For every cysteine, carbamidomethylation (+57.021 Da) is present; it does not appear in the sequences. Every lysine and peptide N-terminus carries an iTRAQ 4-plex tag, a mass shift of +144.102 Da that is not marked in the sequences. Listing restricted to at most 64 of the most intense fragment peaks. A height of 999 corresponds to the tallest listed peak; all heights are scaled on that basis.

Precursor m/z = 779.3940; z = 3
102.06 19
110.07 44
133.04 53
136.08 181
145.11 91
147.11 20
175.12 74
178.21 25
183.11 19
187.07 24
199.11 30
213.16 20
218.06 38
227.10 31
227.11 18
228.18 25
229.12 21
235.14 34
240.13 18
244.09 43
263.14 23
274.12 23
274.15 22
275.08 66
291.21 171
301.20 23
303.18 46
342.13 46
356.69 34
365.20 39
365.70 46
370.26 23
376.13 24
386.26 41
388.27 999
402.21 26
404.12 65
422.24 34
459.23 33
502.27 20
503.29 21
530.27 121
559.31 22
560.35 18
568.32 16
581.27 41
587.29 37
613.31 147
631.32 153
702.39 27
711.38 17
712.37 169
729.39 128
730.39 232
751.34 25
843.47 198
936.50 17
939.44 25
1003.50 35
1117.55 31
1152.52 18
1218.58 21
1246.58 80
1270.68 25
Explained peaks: 291.21 y1 +K, 388.27 y2 +P, 503.29 y3 +D, 729.39 y5 +PE, 365.20 y5++, 274.15 b1 +E, 402.21 b2 +Q, 459.23 b3 +G, 530.27 b4 +A, 631.32 b5 +T, 730.39 b6 +V, 843.47 b7 +L, 1003.50 b8 +C, 1117.55 b10 +GG, 1246.58 b11 +E, 370.26 y2-H2O, 711.38 y5-H2O, 613.31 b5-H2O, 712.37 b6-H2O, 502.27 a4, 702.39 a6, 1218.58 a11, 187.07 internal GE, 199.11 internal PE-CO, 213.16 internal VL, 218.06 internal CG, 227.10 internal PE, 229.12 internal EV, 235.14 internal VY-CO, 244.09 internal GGE, 263.14 internal VY, 274.12 internal LC, 275.08 internal CGG, 342.13 internal PED, 404.12 internal CGGE, 102.06 Imm-E, 133.04 Imm-C(cam), 136.08 Imm-Y, 145.11 intact tag
Likeliest peptide: EQGATVLCGGEVYVPEDPK
Reliability: very high
Mods: only the fixed ones; Molecular formula: C96[13C]6H162N24[15N]2O34S; Error: -0.3 ppm; Intensity explained: 83%; Bond coverage: 14 of 18; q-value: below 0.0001; From protein: 4-trimethylaminobutyraldehyde dehydrogenase (Aldh9a1, Q9JLJ2); Protein positions: 348-366; Observed mass: 2335.160 Da; Stretches of unproven order: V12-V14, P15-E16

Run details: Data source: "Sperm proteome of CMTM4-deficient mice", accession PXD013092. Taxonomy: Mus musculus. Conditions of this sample: material: sperm; itraq mix: Cmtm4 knockout and wild type. Cleaved with trypsin. Spectrometer: Q Exactive.